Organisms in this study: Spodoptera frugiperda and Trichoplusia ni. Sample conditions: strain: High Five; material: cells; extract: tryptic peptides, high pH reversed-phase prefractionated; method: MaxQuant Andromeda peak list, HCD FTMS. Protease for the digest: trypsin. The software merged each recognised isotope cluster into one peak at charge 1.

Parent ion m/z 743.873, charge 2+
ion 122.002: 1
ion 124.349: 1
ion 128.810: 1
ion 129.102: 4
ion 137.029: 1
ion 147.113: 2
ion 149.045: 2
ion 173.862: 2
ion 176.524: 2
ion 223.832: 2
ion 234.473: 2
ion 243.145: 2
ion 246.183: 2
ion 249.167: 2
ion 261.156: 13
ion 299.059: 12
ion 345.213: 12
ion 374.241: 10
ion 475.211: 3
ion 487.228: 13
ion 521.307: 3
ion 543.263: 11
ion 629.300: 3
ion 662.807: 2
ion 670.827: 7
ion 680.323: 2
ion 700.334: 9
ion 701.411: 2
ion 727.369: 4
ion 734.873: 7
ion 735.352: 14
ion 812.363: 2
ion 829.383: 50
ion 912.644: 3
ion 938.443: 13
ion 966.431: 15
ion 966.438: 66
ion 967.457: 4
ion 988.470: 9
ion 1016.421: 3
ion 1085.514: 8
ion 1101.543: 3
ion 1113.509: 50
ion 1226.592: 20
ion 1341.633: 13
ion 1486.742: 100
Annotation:
y1 +K	147.113
y2 +N	261.156
y3 +L	374.241
y4 +F	521.307
b4	487.228
b6 +AA	629.300
b7 +A	700.334
b8 +E	829.383
b9 +H	966.438
b10 +F	1113.509
b11 +L	1226.592
b12 2+ +N	670.827
y1-H2O	129.102
y2-H2O	243.145
b8-NH3	812.363
b9-NH3 2+	475.211
a9	938.443
a10	1085.514
parent-H2O 2+	734.873
parent-NH3 2+	735.352
parent	1486.742
Proposed peptide: RSQDAAAEHFLNK (prob. 0.99)
Chemical formula: C63H99N21O21 | Explained intensity: 78% | From protein: Atlastin-like isoform X1 (LOC113501762, A0A7E5WDP5) | Protein's organism: Trichoplusia ni | Order not fixed by the main ion series: R1-D4